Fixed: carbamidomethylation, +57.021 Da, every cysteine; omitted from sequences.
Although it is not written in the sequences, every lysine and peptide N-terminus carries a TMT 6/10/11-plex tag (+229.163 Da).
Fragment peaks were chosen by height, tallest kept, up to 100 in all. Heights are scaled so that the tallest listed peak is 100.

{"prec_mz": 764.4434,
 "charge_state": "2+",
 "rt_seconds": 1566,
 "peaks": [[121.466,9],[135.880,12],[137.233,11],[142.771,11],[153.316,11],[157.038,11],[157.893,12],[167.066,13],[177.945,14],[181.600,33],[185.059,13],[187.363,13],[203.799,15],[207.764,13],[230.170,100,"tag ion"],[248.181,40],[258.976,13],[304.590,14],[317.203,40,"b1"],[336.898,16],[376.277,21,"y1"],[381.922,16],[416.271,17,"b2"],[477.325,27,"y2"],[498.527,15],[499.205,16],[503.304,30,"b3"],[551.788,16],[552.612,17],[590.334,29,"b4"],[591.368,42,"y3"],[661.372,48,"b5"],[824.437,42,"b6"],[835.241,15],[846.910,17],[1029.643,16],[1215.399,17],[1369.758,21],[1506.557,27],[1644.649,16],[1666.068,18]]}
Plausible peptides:
#1 SVSSAYINTK - secure
Mods: only the fixed ones | Elemental formula: C62[13C]8H116N14[15N]2O21 | Calculated mass: 1526.8710 Da | Precursor error: +0.8 ppm | Intensity explained: 44% | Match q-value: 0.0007 | From protein: Histidine-rich glycoprotein (Hrg, Q99PS8) | Observed mass: 1526.872 Da

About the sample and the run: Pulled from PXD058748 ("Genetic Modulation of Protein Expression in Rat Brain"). The sample was taken from Rattus norvegicus. Sample conditions: material: whole brain. The digesting enzyme was trypsin. Instrument = Orbitrap Fusion; fragmentation = HCD.